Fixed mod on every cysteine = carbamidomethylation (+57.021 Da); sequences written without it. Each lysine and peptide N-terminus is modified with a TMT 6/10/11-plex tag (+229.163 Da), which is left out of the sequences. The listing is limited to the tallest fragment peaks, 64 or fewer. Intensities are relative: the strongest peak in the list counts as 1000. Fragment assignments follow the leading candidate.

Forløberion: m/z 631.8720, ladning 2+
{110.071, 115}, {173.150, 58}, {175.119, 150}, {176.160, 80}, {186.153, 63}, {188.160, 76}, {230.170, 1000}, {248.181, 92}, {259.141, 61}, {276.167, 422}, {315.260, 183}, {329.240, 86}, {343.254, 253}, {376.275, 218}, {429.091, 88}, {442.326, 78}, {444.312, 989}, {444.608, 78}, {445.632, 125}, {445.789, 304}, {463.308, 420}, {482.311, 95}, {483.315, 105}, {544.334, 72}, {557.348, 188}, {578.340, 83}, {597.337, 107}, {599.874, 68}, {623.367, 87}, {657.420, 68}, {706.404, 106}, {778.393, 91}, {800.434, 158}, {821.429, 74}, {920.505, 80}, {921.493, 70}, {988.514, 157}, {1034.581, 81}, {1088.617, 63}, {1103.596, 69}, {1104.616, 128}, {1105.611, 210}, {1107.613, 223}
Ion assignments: 376.275 (y(1)) | 463.308 (y(2)) | 578.340 (y(3)) | 706.404 (y(4)) | 821.429 (y(5)) | 329.240 (b(1)) | 442.326 (b(2)) | 557.348 (b(3)) | 800.434 (b(5)) | 623.367 (precursor-NH3(2+)) | 230.170 (intact tag)
Likeliest peptide: VLDQDSK
Chance of being right: 99%
Monoisotopic mass: 1261.7284 Da
Explained intensity: 34%
Bonds covered: 6 of 6
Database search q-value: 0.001
Source protein: Zinc finger protein 748, pseudogene 1 (Zfp748-ps1, A0ABK0LFR7)
Protein positions: 96-102
Neutral mass: 1261.729 Da

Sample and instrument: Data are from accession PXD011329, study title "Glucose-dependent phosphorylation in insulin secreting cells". The sample derives from Rattus norvegicus. Recorded for this sample: strain: INS-1E; material: cell lysate; medium: Krebs-Ringer bicarbonate HEPES buffer; multiplexed conditions: high glucose 16.7 mM and low glucose 2.5 mM at 5, 30 and 60 min. Digestion of the proteins employed trypsin. Note that the instrument was LTQ Orbitrap Elite.